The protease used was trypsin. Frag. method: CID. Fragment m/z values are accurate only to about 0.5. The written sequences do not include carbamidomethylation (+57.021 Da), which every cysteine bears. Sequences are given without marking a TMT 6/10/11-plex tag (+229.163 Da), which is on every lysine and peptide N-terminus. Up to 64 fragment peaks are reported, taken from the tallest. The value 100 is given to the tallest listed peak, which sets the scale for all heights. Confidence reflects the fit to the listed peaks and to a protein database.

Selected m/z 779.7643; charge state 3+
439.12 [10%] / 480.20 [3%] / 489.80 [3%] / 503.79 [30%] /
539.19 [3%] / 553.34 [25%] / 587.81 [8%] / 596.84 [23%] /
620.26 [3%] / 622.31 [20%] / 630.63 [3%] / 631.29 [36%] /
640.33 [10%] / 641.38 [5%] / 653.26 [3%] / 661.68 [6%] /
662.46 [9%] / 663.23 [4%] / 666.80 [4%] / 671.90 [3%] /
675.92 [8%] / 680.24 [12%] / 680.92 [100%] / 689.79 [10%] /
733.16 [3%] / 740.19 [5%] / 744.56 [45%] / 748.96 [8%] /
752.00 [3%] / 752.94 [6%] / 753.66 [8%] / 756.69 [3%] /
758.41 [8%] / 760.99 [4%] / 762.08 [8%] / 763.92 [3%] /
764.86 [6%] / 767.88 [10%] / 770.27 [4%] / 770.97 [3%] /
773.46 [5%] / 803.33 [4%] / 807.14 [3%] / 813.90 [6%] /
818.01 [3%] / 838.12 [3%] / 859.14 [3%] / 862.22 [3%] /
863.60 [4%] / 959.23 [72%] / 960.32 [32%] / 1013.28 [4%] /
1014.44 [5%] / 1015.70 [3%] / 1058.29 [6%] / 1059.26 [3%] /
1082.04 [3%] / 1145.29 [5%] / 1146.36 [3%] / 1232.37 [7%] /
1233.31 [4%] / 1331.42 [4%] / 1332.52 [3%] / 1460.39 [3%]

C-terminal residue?
It is arginine (R).

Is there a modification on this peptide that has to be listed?
Negative.

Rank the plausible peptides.
LIGQVHEVSSVPELLNMSR [confident, 99%]

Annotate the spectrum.
b11-H2O++ at 680.92 | y8 at 959.23 | b10-H2O++ at 631.29 | y8 iso1 at 960.32 | b7++ at 503.79 | b8++ at 553.34 | b9++ at 596.84 | b11++ at 689.79 | b10++ at 640.33 | b9-H2O++ at 587.81 | y5 at 620.26